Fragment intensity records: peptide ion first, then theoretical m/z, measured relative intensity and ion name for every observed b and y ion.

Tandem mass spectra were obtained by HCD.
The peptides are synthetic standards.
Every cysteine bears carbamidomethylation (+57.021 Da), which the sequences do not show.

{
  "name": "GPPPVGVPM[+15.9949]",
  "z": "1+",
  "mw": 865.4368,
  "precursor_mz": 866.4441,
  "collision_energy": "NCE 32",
  "peak_list": {"155.081": [16, "b2"], "166.053": [3, "y1"], "252.134": [13, "b3"], "263.106": [42, "y2"], "349.187": [6, "b4"], "362.174": [4, "y3"], "448.255": [26, "b5"], "505.277": [24, "b6"], "604.345": [100, "b7"], "615.317": [2, "y6"], "701.398": [2, "b8"], "712.370": [19, "y7"], "809.423": [2, "y8"]}
}

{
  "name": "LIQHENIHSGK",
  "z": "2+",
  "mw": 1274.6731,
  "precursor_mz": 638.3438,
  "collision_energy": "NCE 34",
  "peak_list": {"147.113": [11, "y1"], "204.134": [31, "y2"], "227.175": [20, "b2"], "291.166": [100, "y3"], "355.234": [15, "b3"], "428.225": [46, "y4"], "461.230": [56, "y8++"], "525.260": [11, "y9++"], "581.802": [38, "y10++"], "621.336": [27, "b5"], "655.352": [32, "y6"], "735.378": [39, "b6"], "784.395": [51, "y7"], "848.462": [34, "b7"], "921.454": [99, "y8"], "985.521": [20, "b8"], "1049.512": [35, "y9"]}
}

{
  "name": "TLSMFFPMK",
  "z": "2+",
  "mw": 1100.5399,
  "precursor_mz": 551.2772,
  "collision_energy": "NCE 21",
  "peak_list": {"147.113": [3, "y1"], "215.139": [36, "b2"], "302.171": [4, "b3"], "375.206": [9, "y3"], "444.211": [3, "y7++"], "522.274": [9, "y4"], "669.343": [11, "y5"], "800.383": [13, "y6"], "887.415": [100, "y7"]}
}

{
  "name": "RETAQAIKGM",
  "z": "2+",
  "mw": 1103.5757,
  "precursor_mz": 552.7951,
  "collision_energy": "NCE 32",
  "peak_list": {"150.058": [5, "y1"], "207.080": [4, "y2"], "293.651": [7, "b5++"], "329.169": [6, "b6++"], "335.175": [36, "y3"], "448.259": [3, "y4"], "458.236": [4, "b4"], "478.270": [19, "b9++"], "586.294": [18, "b5"], "657.331": [62, "b6"], "770.416": [100, "b7"], "898.510": [7, "b8"]}
}

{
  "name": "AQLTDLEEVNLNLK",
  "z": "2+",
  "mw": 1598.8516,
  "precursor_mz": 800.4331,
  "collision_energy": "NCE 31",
  "peak_list": {"147.113": [5, "y1"], "200.103": [100, "b2"], "260.197": [5, "y2"], "313.187": [20, "b3"], "374.240": [15, "y3"], "414.235": [6, "b4"], "487.324": [9, "y4"], "529.262": [5, "b5"], "601.367": [22, "y5"], "642.346": [3, "b6"], "700.435": [17, "y6"], "771.388": [2, "b7"], "829.478": [25, "y7"], "900.431": [1, "b8"], "958.520": [36, "y8"], "999.499": [1, "b9"], "1071.604": [22, "y9"], "1186.631": [31, "y10"], "1287.679": [40, "y11"], "1400.763": [23, "y12"]}
}